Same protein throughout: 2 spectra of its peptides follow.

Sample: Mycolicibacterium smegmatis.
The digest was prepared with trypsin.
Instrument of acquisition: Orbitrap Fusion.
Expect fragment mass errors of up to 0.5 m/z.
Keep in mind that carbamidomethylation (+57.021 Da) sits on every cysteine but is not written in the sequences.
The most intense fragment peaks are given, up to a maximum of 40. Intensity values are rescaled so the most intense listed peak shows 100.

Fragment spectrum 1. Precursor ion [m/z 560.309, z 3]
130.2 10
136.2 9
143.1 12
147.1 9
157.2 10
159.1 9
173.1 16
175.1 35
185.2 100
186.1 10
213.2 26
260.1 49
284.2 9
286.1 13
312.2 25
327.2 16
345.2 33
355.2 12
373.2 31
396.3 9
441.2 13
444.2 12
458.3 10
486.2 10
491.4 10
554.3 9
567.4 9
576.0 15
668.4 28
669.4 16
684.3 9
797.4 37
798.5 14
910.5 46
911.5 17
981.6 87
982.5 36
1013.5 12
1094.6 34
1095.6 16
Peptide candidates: {"IVSDGLIALENLEHR": "confident"}
Explained peaks: 175.1 -> y1 | 312.2 -> y2 | 441.2 -> y3 | 554.3 -> y4 | 668.4 -> y5 | 797.4 -> y6 | 910.5 -> y7 | 981.6 -> y8 | 491.4 -> y8^2 | 1094.6 -> y9 | 213.2 -> b2 | 684.3 -> b13^2 | 157.2 -> y1-18 | 567.4 -> b6-18 | 185.2 -> a2 | 444.2 -> a5 | 669.4 -> y5+i | 798.5 -> y6+i | 911.5 -> y7+i | 982.5 -> y8+i | 1095.6 -> y9+i

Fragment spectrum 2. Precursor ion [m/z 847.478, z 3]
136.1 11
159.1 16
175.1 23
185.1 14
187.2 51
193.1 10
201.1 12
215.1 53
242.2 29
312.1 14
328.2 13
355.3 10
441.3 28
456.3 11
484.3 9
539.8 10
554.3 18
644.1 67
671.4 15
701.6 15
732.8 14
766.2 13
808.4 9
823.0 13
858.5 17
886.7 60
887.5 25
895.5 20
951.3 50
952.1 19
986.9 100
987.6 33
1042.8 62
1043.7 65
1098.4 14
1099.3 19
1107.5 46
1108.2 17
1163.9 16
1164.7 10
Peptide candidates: {"TLIQLAEGALEDAHPVRLELPVR": "confident"}
Explained peaks: 175.1 -> y1 | 484.3 -> y4 | 539.8 -> y9^2 | 644.1 -> y11^2 | 701.6 -> y12^2 | 766.2 -> y13^2 | 886.7 -> y16^2 | 951.3 -> y17^2 | 986.9 -> y18^2 | 1042.8 -> y19^2 | 1107.5 -> y20^2 | 1163.9 -> y21^2 | 215.1 -> b2 | 328.2 -> b3 | 456.3 -> b4 | 808.4 -> b8-18 | 187.2 -> a2

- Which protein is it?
  Ferredoxin-dependent glutamate synthase 1 (MSMEG_3225, A0QXA1).